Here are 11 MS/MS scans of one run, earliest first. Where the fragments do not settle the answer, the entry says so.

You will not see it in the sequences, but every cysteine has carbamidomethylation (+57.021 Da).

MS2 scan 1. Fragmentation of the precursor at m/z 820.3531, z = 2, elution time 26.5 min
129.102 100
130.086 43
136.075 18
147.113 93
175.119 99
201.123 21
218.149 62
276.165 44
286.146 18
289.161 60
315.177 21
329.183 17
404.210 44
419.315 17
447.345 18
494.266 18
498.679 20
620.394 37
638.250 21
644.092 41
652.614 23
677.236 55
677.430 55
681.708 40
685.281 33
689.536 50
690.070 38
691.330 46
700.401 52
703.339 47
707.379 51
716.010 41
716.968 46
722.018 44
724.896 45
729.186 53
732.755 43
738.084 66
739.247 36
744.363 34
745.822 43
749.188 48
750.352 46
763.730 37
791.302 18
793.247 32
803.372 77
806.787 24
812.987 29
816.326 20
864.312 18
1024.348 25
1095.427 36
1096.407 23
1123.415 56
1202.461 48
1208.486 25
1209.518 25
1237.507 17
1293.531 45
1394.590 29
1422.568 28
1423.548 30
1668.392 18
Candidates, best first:
#1 TCSDRDECVIGEAK | 98%
Organism: Schistosoma mansoni | Order not shown by the fragments: T1-E7
Peaks accounted for:
  129.10 y1-H2O
  147.11 y1
  218.15 y2
  1123.42 b9
  1293.53 b11
  404.21 y4
  130.09 y1-NH3
  1422.57 b12
  1024.35 b8
  201.12 y2-NH3
  638.25 b11-H2O²⁺
  864.31 b7
  329.18 y3-H2O

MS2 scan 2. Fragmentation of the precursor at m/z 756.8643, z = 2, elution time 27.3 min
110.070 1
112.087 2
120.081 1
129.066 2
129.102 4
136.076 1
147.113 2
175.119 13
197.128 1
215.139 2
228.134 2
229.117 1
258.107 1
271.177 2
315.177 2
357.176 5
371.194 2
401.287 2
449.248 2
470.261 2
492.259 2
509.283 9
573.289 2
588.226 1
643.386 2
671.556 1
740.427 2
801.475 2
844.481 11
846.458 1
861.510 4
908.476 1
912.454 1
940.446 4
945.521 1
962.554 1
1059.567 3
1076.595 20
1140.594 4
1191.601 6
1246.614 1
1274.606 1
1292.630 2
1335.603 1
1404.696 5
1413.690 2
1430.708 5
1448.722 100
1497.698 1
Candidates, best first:
#1 GAEDNTPVRPPGM[Oxidation]R | 90%
Organism: Schistosoma mansoni | Order not shown by the fragments: G1-A2, N5-T6, P7-R9, P10-M13
Peaks accounted for:
  1076.60 y10-CH4SO
  175.12 y1
  509.28 y5-CH4SO
  1140.59 y10
  861.51 y8-CH4SO
  940.45 b9
  129.07 b2
  315.18 y3-CH4SO
  112.09 immonium R-NH3
  962.55 y9-CH4SO
  258.11 b3
  588.23 b6
  912.45 a9
  908.48 y8-NH3
  1274.61 b13-CH4SO

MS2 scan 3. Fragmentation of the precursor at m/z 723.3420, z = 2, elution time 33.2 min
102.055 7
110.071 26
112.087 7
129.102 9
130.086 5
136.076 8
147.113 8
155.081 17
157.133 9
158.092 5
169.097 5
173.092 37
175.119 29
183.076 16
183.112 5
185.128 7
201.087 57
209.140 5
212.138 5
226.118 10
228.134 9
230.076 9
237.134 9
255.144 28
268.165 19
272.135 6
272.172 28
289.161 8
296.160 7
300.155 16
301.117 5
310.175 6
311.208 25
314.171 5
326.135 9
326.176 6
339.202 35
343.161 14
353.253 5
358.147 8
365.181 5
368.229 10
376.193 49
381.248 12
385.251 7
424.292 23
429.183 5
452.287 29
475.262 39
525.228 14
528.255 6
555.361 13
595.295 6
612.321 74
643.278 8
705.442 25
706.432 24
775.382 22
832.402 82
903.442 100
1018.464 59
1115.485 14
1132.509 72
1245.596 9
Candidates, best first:
#1 EALNDAGYHVSNR | 99%
Order not shown by the fragments: E1-A2
Peaks accounted for:
  903.44 y8
  832.40 y7
  612.32 y5
  1132.51 y10
  1018.46 y9
  201.09 b2
  376.19 y3
  475.26 y4
  173.09 a2
  175.12 y1
  110.07 immonium H
  775.38 y6
  183.08 b2-H2O
  343.16 internal LND
  525.23 b5-H2O
  1115.49 y10-NH3
  228.13 internal LN
  230.08 internal ND
  1245.60 y11
  157.13 internal AL-CO
  237.13 internal HV
  136.08 immonium Y
  289.16 y2
  102.06 a1
  185.13 internal AL
  296.16 b3-H2O
  112.09 immonium R-NH3
  272.14 y2-NH3
  595.30 y5-NH3
  158.09 y1-NH3
  209.14 internal HV-CO
  314.17 b3

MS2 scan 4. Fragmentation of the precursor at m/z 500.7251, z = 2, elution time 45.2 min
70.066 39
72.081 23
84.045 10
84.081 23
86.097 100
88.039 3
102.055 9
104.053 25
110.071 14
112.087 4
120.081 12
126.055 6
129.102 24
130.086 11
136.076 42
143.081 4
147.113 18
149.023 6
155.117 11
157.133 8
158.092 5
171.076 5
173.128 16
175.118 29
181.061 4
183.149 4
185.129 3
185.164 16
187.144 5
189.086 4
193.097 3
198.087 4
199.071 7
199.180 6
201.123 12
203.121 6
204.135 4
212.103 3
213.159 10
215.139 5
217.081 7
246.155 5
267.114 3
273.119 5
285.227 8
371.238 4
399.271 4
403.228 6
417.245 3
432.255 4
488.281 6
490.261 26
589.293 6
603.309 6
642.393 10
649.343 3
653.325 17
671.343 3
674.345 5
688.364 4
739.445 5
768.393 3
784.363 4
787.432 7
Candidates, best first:
#1 ESMYSLDR | 99%
Order not shown by the fragments: E1-S2, L6-D7
Peaks accounted for:
  86.10 immonium L/I
  136.08 immonium Y
  175.12 y1
  490.26 y4
  104.05 immonium M
  653.33 y5
  173.13 internal SL-CO
  201.12 internal SL
  84.05 immonium E-H2O
  102.06 a1
  199.07 b2-H2O
  217.08 b2
  403.23 y3
  273.12 y2-NH3
  158.09 y1-NH3
  189.09 a2
  112.09 immonium R-NH3
  784.36 y6
  88.04 immonium D

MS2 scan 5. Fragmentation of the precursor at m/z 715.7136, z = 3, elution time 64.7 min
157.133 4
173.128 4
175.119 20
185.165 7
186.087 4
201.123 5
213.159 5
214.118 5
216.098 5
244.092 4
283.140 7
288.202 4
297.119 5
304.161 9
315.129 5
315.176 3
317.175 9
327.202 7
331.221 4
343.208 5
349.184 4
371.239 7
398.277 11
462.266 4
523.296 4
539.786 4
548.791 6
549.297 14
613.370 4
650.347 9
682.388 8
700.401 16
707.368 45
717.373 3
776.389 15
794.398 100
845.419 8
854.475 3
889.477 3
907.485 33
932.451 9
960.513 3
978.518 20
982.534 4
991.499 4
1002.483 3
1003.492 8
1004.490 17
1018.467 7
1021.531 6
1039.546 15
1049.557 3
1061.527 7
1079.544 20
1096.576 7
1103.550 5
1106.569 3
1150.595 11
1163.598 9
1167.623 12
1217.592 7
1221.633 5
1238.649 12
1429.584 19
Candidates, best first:
#1 KGVLTNSPGQGGAAISGTSLSSR | 99%
Organism: Schistosoma mansoni | Order not shown by the fragments: K1-L4, T5-N6, P8-G9
Peaks accounted for:
  794.40 y8
  707.37 y7
  907.49 y9
  175.12 y1
  978.52 y10
  1079.54 b12-NH3
  700.40 b7
  1039.55 b11
  776.39 y8-H2O
  549.30 y5
  1167.62 b13
  1238.65 b14
  1150.60 b13-NH3
  398.28 b4
  1163.60 y13
  650.35 y6
  682.39 b7-H2O
  283.14 internal PGQ
  185.17 internal VL-CO
  1096.58 b12
  548.79 b12²⁺
  1021.53 b11-H2O
  201.12 internal IS
  213.16 internal VL
  1221.63 b14-NH3
  216.10 internal TN
  462.27 y4
  613.37 b6
  539.79 b12-H2O²⁺
  349.18 y3
  186.09 internal GQ
  982.53 b10
  173.13 internal IS-CO
  960.51 y10-H2O
  889.48 y9-H2O
  1106.57 y12
  1049.56 y11
  854.48 b9

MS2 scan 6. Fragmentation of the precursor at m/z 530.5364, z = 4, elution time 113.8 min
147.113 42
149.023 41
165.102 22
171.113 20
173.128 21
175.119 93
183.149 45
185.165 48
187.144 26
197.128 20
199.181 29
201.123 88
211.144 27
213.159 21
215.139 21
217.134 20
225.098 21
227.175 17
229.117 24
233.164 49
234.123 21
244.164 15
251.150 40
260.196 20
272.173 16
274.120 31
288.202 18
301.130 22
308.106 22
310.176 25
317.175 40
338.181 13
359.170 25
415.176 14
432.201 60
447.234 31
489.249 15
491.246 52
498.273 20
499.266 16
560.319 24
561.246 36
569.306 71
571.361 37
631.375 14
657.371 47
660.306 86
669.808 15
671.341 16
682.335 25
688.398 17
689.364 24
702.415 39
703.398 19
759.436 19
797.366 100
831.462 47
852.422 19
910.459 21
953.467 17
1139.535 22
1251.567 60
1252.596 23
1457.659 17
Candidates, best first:
#1 IGKPFNPLLGETYELHYK | 99%
Organism: Schistosoma mansoni | Order not shown by the fragments: I1-G2, K3-N6, P7-L9, G10-E11
Peaks accounted for:
  657.37 b6
  147.11 y1
  447.23 y3
  310.18 y2
  560.32 y4
  689.36 y5
  1139.54 y9
  171.11 b2
  852.42 y6
  953.47 y7
  671.34 y5-H2O
Further peaks fit a co-eluting peptide: LFCILHSPDELHVEPCR/4 at m/z 531.26, with y1 175.12, y3 432.20, y4 561.25, y6 797.37, y7 910.46

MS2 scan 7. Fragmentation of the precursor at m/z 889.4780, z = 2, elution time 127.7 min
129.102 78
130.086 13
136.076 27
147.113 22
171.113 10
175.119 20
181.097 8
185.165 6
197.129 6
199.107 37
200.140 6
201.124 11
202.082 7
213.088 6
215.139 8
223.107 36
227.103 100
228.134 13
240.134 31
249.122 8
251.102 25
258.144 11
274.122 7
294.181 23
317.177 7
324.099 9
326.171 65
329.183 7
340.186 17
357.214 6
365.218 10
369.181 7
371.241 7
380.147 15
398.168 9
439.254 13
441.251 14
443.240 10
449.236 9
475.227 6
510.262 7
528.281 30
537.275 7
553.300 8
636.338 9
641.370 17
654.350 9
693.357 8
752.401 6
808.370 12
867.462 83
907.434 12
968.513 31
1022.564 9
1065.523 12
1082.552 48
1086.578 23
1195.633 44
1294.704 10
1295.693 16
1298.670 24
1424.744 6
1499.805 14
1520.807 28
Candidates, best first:
#1 EKPEVLNTPELSFFK | 90%
Organism: Schistosoma mansoni | Order not shown by the fragments: E1-K2, P3-E4, P9-E10
Peaks accounted for:
  867.46 y7
  129.10 y1-H2O
  326.17 internal PEV
  1082.55 y9
  1195.63 y10
  968.51 y8
  240.13 b2-H2O
  528.28 y4
  1520.81 y13
  294.18 y2
  147.11 y1
  641.37 y5
  340.19 internal PEL
  441.25 y3
  439.25 internal PEVL
  130.09 y1-NH3
  1065.52 y9-NH3
  258.14 b2
  1294.70 y11
  654.35 internal PEVLNT
  553.30 internal PEVLN
  329.18 internal LNT
  752.40 y6-H2O

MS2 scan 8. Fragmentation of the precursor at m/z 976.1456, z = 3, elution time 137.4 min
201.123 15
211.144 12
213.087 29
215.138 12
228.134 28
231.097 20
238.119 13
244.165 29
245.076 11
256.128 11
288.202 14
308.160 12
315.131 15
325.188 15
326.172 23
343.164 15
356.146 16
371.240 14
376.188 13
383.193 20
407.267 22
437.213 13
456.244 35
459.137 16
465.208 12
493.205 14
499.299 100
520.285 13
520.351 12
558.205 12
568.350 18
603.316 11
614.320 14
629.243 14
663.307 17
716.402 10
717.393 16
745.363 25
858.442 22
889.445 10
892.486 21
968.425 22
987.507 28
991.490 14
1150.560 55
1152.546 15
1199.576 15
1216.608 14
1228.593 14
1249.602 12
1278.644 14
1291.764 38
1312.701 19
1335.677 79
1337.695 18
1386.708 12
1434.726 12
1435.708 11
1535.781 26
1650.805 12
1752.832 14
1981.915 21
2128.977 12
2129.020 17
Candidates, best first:
#1 ETIGAGPTAFTETDTVGKYEIMDGAPVR | 99%
Organism: Schistosoma mansoni | Order not shown by the fragments: E1-T2, I3-G6, P7-A9, T11-T13, G24-A25, P26-R28
Peaks accounted for:
  499.30 y5
  1335.68 y12
  1150.56 y10
  213.09 b2-H2O
  987.51 y9
  1535.78 y14
  745.36 y7
  326.17 b3-H2O
  858.44 y8
  1981.92 y18
  231.10 b2
  383.19 b4-H2O
  2129.02 y19
  325.19 internal GAPV
  201.12 internal TV
  1199.58 y22²⁺
  371.24 y3
  1278.64 y11
  991.49 y18²⁺
  614.32 y6
  238.12 internal GPT-H2O
  1434.73 y13
  215.14 internal TI
  1650.81 y15
  256.13 internal GPT

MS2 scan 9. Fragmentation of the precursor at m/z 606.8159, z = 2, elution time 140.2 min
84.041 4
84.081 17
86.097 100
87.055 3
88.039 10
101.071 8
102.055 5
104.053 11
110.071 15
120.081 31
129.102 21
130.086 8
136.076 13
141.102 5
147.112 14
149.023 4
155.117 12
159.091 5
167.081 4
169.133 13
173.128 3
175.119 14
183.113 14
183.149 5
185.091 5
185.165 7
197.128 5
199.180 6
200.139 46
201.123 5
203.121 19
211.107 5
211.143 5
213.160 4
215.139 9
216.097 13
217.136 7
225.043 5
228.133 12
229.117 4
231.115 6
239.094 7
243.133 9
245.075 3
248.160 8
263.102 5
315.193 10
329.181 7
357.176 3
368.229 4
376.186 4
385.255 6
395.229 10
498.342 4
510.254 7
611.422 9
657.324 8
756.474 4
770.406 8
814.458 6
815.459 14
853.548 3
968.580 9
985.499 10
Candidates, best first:
#1 NLSQLFDFTK | 99%
Organism: Schistosoma mansoni | Order not shown by the fragments: N1-L2, S3-Q4
Peaks accounted for:
  86.10 immonium L/I
  200.14 a2
  120.08 immonium F
  129.10 y1-H2O
  84.08 immonium K-NH3
  147.11 y1
  183.11 internal LS-H2O
  216.10 internal SQ
  228.13 b2
  985.50 y8
  88.04 immonium D
  395.23 y3
  130.09 y1-NH3
  657.32 y5
  248.16 y2
  101.07 immonium Q
  770.41 y6
  510.25 y4
  329.18 internal LSQ
  263.10 internal FD
  211.11 b2-NH3
  201.12 internal LS
  376.19 internal LFD
  87.06 a1
  173.13 internal LS-CO
Further peaks fit a co-eluting peptide: LMDEIIIPLR/2 at m/z 606.86, with y1 175.12, y3 385.26, y4 498.34, y5 611.42, y7 853.55, y8 968.58

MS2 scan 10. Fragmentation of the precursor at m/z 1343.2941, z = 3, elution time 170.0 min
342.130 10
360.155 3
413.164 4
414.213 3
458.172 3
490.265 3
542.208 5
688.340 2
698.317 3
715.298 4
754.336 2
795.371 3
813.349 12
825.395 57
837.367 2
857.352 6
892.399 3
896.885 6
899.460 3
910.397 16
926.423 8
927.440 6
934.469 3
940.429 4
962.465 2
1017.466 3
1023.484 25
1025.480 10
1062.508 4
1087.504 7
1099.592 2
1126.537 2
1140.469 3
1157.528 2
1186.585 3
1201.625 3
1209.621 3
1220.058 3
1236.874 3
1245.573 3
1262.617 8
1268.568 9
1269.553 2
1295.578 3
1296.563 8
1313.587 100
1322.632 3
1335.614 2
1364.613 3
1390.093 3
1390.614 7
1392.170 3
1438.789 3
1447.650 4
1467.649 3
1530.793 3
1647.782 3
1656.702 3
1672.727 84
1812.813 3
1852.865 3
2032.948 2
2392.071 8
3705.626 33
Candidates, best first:
#1 LLPPPTCIEDIPEDAESVELHPFDPEFDHQQQER | 60%
Peaks accounted for:
  1313.59 y10
  1672.73 y13
  825.40 y6
  342.13 internal PED
  1268.57 y21-NH3²⁺
  1296.56 y10-NH3
  1087.50 y8
  896.89 y14-NH3²⁺
  542.21 internal PEDAE
  413.16 internal PEDA
  940.43 y7
  1017.47 y16-H2O²⁺
  1390.09 y23²⁺
  698.32 internal PPTCIE
  1295.58 y10-H2O
  414.21 y3-H2O
  360.16 internal PFD
  688.34 y5

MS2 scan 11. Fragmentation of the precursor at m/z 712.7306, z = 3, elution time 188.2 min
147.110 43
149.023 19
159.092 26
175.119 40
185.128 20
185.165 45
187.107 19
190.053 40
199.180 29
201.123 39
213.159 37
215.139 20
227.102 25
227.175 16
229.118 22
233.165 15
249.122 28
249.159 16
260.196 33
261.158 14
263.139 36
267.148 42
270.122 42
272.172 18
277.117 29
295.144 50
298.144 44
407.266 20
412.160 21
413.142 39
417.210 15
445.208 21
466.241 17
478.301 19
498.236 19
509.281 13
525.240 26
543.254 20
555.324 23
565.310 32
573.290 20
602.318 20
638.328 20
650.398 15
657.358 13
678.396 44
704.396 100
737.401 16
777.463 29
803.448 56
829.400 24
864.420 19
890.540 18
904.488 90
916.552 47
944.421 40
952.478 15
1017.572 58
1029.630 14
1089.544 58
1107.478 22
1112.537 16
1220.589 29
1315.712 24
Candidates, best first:
#1 QWDIIVGGTHILVPEAFLK | 90%
Organism: Schistosoma mansoni | Order not shown by the fragments: Q1-I4, I5-H10, L12-V13, P14-E15
Peaks accounted for:
  704.40 y6
  1089.54 b10-H2O
  916.55 y8
  147.11 y1
  413.14 b3-NH3
  260.20 y2
  525.24 b4-H2O
  159.09 immonium W
  1315.71 b12-H2O
  412.16 b3-H2O
  445.21 internal PEAF
  407.27 y3
  638.33 b5-H2O
  543.25 b4
  478.30 y4
  737.40 b6-H2O
  952.48 b9-H2O
  1029.63 y9

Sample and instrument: Species: Schistosoma mansoni. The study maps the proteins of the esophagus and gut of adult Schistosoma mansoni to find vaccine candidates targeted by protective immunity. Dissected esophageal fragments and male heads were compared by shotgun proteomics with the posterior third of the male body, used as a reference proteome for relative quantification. For digestion, trypsin was used.